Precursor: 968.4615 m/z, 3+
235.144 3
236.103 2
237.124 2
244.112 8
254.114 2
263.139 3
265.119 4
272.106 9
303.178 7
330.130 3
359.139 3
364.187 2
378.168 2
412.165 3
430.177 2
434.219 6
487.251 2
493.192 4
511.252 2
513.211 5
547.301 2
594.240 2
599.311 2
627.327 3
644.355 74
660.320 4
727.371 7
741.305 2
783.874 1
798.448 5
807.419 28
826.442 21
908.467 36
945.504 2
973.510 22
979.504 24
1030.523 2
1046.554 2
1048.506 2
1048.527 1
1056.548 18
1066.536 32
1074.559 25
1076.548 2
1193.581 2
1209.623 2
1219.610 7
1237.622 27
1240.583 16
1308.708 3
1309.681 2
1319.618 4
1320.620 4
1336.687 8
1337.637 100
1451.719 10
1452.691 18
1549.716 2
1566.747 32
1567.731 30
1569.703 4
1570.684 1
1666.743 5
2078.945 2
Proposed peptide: VVDREQVFTYVDDPC[Propionamide]SATYPLMQR
Estimated probability: 90%
Close rivals: none
Modified residues: propionamide on C15
Elemental formula: C127H195N33O41S2
Mass error: -0.1 ppm
Intensity explained: 87%
Bonds covered: 18 of 23
Order taken from the database: V1-E5, Q23-R24
Interpreted peaks:
235.144 3 <int YV-CO>
236.103 2 <none>
237.124 2 <int TY-CO>
244.112 8 <int PC[Propionamide]-CO>
254.114 2 <none>
263.139 3 <int YV>
265.119 4 <int TY>
272.106 9 <int PC[Propionamide]>
303.178 7 <y2>
330.130 3 <int VDD>
359.139 3 <int PC[Propionamide]S>
364.187 2 <b6++>
378.168 2 <int YVD>
412.165 3 <none>
430.177 2 <int PC[Propionamide]SA>
434.219 6 <y3>
487.251 2 <none>
493.192 4 <int YVDD>
511.252 2 <int VFTY>
513.211 5 <none>
547.301 2 <y4>
594.240 2 <none>
599.311 2 <b5>
627.327 3 <y5-NH3>
644.355 74 <y5>
660.320 4 <y11-H2O++>
727.371 7 <b6>
741.305 2 <none>
783.874 1 <b13++>
798.448 5 <a7>
807.419 28 <y6>
826.442 21 <b7>
908.467 36 <y7>
945.504 2 <none>
973.510 22 <b8>
979.504 24 <y8>
1030.523 2 <none>
1046.554 2 <none>
1048.506 2 <none>
1048.527 1 <y9-H2O>
1056.548 18 <b9-H2O>
1066.536 32 <y9>
1074.559 25 <b9>
1076.548 2 <none>
1193.581 2 <none>
1209.623 2 <a10>
1219.610 7 <b10-H2O>
1237.622 27 <b10>
1240.583 16 <y10>
1308.708 3 <none>
1309.681 2 <none>
1319.618 4 <y11-H2O>
1320.620 4 <y11-NH3>
1336.687 8 <b11>
1337.637 100 <y11>
1451.719 10 <b12>
1452.691 18 <none>
1549.716 2 <b13-NH3>
1566.747 32 <b13>
1567.731 30 <none>
1569.703 4 <none>
1570.684 1 <none>
1666.743 5 <y14>
2078.945 2 <b18-H2O>

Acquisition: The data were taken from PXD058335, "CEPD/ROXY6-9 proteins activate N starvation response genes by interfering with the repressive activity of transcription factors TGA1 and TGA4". The sample comes from Arabidopsis thaliana. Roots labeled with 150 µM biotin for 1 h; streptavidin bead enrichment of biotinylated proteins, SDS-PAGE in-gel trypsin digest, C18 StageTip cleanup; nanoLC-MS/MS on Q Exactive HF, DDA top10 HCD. Recorded for this sample: strain: Col-0; material: root; treatment: biotin 150 µM, 1 h; extract: streptavidin pull-down of biotinylated proteins. Cleaved with trypsin. Source instrument: Q Exactive HF. Peaks come from MaxQuant's processed lists, in which most multiply charged fragments are given as 1+.